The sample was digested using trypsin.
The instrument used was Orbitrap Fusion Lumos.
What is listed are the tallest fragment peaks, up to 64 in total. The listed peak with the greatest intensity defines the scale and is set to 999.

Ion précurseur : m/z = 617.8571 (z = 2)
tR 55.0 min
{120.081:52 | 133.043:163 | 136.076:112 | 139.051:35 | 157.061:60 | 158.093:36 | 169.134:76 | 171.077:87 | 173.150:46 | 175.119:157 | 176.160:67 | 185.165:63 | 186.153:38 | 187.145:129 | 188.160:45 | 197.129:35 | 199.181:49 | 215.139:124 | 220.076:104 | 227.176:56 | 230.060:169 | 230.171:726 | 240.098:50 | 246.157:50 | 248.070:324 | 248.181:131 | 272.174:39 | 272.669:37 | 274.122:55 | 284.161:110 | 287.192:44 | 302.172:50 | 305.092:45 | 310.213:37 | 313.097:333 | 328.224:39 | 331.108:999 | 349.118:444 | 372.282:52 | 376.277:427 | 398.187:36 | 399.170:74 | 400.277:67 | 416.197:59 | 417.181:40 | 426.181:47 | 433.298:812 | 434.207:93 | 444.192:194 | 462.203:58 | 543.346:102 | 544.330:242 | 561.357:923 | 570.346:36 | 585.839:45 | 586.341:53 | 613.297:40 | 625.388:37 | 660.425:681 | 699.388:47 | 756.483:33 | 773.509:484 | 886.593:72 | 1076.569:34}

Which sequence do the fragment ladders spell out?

The precursor ion at m/z 617.8571 carries charge 2+, so its neutral mass is 1233.700 Da.

y ions in order from the C-terminus, measured from water plus a proton (19.018):
y1 376.277: +357.259 = K(+229.16)
y2 433.298: +57.021 = G
y3 561.357: +128.059 = Q
y4 660.425: +99.068 = V
y5 773.509: +113.084 = L/I
y6 886.593: +113.084 = L/I
What is left from the last y ion to MH+: 348.11 = an unassigned stretch

The b ladder begins at 1.007 (a proton) and is read from the N-terminus:
b2 248.070: +247.063 = possibly C(+57.02) + S (order not shown)
b3 349.118: +101.048 = T
b4 462.203: +113.085 = L/I

Together the steps give {247.063}TLLVQGK(+229.16), with each open stretch written as its mass. Leu and Ile weigh the same, so both are written L.

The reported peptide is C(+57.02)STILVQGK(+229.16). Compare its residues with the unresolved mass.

Gap 247.063 -> C(+57.02)S (247.063)
Its calculated mass is 1233.695 Da, and the precursor gives 1233.700.

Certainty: very high
Peak annotations:
133.043: a(1)
187.145: TI-28 internal
197.129: TI-18 internal
199.181: IL-28 internal
215.139: TI internal
220.076: a(2)
227.176: IL internal
230.060: b(2)-18
230.171: tag ion
248.070: b(2)
284.161: STI-18 internal
302.172: STI internal
310.213: TIL-18 internal
328.224: TIL internal
331.108: b(3)-18
349.118: b(3)
376.277: y(1)
433.298: y(2)
434.207: a(4)
444.192: b(4)-18
462.203: b(4)
543.346: y(3)-18
544.330: y(3)-17
561.357: y(3)
660.425: y(4)
756.483: y(5)-17
773.509: y(5)
886.593: y(6)